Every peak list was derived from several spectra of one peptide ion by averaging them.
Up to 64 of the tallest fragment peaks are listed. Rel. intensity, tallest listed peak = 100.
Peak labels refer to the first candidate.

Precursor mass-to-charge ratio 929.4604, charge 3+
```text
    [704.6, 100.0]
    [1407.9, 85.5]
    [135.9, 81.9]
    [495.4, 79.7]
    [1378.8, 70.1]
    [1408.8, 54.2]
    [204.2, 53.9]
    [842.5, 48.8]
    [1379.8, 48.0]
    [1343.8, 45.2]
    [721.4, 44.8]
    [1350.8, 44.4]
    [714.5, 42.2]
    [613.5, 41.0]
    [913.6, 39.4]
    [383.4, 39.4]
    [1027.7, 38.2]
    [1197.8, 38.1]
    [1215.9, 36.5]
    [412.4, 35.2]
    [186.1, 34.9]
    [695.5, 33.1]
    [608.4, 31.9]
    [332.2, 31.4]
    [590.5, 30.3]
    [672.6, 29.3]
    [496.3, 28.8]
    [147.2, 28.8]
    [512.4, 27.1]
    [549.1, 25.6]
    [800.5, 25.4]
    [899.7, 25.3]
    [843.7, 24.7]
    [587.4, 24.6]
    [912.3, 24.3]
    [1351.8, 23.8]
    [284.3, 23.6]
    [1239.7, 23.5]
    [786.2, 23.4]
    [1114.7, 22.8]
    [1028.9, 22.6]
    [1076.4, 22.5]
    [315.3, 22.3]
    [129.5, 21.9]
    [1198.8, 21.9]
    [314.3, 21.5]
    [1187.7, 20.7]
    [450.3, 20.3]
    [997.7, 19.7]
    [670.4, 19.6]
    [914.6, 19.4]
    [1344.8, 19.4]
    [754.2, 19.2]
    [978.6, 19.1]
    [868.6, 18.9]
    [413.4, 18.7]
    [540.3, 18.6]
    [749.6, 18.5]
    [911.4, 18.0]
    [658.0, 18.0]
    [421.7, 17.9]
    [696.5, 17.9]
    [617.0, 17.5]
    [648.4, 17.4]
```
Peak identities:
  135.9 b2²⁺
  147.2 y1
  204.2 y2
  314.3 y3-H2O
  315.3 y3-NH3
  332.2 y3
  383.4 b3
  450.3 b8²⁺
  495.4 y4
  496.3 y4 M+1
  512.4 b4
  590.5 y5-H2O
  608.4 y5
  613.5 b5
  714.5 b6
  721.4 y6
  842.5 b7
  843.7 b7 M+1
  868.6 y7
  899.7 b8
  997.7 y8
  1027.7 b9
  1114.7 b10
  1187.7 a11
  1197.8 b11-H2O
  1198.8 b11-H2O M+1
  1378.8 b12
  1379.8 b12 M+1
Top candidate: RIIETTQGQSTYPADQQ(deam)M(ox)LIYQGK
P(correct): 0.60
Also possible: RIIETTQGQSTYPADQ(deam)QM(ox)LIYQGK [0.40]
The fragments leave the site open.

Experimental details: The origin of the sample is Zea mays. Spectra were acquired by HCD fragmentation. The fragment scans are low resolution (about ±0.5 m/z).